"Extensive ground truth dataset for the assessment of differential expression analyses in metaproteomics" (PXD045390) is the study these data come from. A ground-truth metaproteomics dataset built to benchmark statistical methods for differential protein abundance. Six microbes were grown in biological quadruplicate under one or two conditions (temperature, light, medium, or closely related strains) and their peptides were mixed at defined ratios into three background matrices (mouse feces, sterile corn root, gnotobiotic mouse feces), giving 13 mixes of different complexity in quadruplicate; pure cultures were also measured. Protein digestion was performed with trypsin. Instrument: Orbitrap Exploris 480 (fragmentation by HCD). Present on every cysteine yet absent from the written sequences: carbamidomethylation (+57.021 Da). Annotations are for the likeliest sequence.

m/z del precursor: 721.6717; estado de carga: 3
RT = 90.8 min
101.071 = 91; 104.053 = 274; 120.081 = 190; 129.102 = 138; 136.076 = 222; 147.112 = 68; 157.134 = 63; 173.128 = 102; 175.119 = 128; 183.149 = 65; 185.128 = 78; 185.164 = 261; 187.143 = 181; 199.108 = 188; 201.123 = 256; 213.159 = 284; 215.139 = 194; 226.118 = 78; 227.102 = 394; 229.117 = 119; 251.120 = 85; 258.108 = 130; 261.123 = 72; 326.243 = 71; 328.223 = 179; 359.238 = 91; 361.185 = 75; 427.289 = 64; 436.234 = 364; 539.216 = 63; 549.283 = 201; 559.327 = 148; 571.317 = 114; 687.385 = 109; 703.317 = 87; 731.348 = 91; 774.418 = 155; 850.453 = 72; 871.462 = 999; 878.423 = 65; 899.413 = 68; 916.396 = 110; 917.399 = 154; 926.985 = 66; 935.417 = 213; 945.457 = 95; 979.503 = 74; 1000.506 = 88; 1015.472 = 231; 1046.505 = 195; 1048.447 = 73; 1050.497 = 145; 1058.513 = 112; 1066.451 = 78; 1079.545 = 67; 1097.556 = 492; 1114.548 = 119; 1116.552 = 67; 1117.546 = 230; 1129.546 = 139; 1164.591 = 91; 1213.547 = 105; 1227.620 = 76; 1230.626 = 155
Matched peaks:
175.12  y1
359.24  y3
559.33  y5
687.39  y6
774.42  y7
871.46  y8
436.23  y8++
1000.51  y9
1097.56  y10
549.28  y10++
258.11  b3
935.42  b10
1066.45  b11
1079.55  y10-H2O
917.40  b10-H2O
1048.45  b11-H2O
101.07  a2
157.13  int(IA-CO)
185.13  int(IA)
199.11  int(PE-CO)
201.12  int(EV-CO)
227.10  int(PE)
229.12  int(EV)
104.05  immonium M
120.08  immonium F
Best hit: AGEVETGSFGMPEPSQAEIAR
Reliability: 99%
Other possibilities: none
Modifications: none
Calculated monoisotopic mass: 2161.9950 Da
Precursor error: -0.8 ppm
Explained intensity: 52%
Backbone bonds with an ion: 10 of 20
Neutral mass: 2161.993 Da